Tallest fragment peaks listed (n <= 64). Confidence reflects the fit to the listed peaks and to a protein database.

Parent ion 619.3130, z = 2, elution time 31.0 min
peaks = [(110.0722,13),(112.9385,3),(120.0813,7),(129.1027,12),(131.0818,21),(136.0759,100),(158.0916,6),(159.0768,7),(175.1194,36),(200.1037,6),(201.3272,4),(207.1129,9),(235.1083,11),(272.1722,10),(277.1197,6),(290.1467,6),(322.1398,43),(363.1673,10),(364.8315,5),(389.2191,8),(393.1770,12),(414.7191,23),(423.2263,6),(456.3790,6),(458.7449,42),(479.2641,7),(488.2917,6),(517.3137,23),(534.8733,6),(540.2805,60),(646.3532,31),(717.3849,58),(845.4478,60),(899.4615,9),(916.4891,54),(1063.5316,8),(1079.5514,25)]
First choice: SAYAQAEKVDR
Conf.: almost certain, 99%
Molecular formula: C52H84N16O19
Precursor mass error: +1.3 ppm
Protein match: Tetratricopeptide repeat protein 5 (TTC5, Q8N0Z6)
Protein positions: 208-218
Measured neutral mass: 1236.611 Da
Order not shown by the fragments: S1-A2
Ion assignments: y1 at 175.12, y2 at 290.15, y3 at 389.22, y4 at 517.31, y5 at 646.35, y6 at 717.38, y7 at 845.45, y7++ at 423.23, y8 at 916.49, y8++ at 458.74, y9 at 1079.55, y9++ at 540.28, b2 at 159.08, b3 at 322.14, b4 at 393.18, y1-NH3 at 158.09, y7-NH3++ at 414.72, y8-NH3 at 899.46, a2 at 131.08, int AQ at 200.10, int AY-CO at 207.11, int AY at 235.11, int YAQ at 363.17, Y immonium at 136.08

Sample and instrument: Species: Homo sapiens. Dissociation method: HCD.